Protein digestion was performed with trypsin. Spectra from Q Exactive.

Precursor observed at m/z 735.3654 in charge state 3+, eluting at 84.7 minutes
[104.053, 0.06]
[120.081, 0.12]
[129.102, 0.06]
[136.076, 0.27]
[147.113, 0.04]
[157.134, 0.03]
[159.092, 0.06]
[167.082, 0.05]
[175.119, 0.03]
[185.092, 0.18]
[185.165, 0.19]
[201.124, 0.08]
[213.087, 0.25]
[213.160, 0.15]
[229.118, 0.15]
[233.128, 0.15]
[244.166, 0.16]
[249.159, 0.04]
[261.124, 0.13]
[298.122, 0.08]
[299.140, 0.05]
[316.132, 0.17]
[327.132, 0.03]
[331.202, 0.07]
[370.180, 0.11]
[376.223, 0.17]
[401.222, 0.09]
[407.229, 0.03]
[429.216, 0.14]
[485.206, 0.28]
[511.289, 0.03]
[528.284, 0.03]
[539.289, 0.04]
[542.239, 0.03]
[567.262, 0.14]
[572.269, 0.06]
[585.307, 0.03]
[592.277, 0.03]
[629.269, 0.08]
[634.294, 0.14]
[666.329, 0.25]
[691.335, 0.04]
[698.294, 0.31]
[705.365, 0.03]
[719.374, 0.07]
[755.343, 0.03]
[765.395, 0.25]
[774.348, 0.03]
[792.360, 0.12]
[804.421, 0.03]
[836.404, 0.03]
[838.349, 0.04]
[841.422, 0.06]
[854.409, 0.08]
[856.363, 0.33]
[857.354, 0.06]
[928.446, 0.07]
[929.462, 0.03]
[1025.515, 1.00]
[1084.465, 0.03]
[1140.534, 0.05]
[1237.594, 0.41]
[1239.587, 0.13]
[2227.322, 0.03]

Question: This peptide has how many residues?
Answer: Length: 18 residues.

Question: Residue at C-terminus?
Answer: Lysine (K).

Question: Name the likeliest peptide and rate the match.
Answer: VIYYPSMIPDPYVVC[Carbamidomethyl]YPK
Probability: 99%

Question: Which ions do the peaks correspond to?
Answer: y1 147.11, y2 244.17, y3 407.23, y4 567.26, y5 666.33, y6 765.40, y8 1025.52, y9 1140.53, y10 1237.59, b2 213.16, b3 376.22, b4 539.29, b7 854.41, y1-H2O 129.10, b6-H2O 705.37, b7-H2O 836.40, a2 185.17, a4 511.29, PS-H2O internal 167.08, PS internal 185.09, PD internal 213.09, YP-CO internal 233.13, YP internal 261.12, PSM-H2O internal 298.12, YY-CO internal 299.14, PSM internal 316.13, YY internal 327.13, PSMI internal 429.22, PDPYV internal 572.27, imm. M 104.05, imm. Y 136.08

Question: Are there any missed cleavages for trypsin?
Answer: Count: 0.

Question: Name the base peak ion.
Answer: At m/z 1025.515: y8, corresponding to the last 8 residues (PYVVCYPK), charge 1+.